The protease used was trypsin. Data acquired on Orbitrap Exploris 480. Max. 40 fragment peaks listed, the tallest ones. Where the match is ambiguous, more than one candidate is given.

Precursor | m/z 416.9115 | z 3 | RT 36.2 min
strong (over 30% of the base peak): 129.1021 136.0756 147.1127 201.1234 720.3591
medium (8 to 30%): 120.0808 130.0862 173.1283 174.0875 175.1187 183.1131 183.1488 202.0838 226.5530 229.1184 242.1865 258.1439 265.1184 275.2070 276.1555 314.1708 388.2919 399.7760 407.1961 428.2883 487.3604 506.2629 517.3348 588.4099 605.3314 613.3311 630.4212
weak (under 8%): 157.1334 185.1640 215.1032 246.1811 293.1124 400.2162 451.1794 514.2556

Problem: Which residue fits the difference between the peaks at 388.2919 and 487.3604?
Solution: Here the gap is 99.0685, a match for valine (V) with its residue mass of 99.0684.

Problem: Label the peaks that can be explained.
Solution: {"y1 +K": 147.11, "y2 +K": 275.21, "y3 +I": 388.29, "y4 +V": 487.36, "y5 +T": 588.41, "y7²⁺ +PI": 399.78, "y8²⁺ +G": 428.29, "b2 +YE": 293.11, "b4 +TG": 451.18, "y1-H2O": 129.10, "y1-NH3": 130.09, "a2": 265.12, "immonium Y": 136.08}

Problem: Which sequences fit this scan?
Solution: YETGPITVIKK
Posterior probability: 0.99
Likely co-fragmented peptide: LDVVMEK (2+), giving b2 229.12, y2 276.16, y3 407.20, y4 506.26, y5 605.33, y6 720.36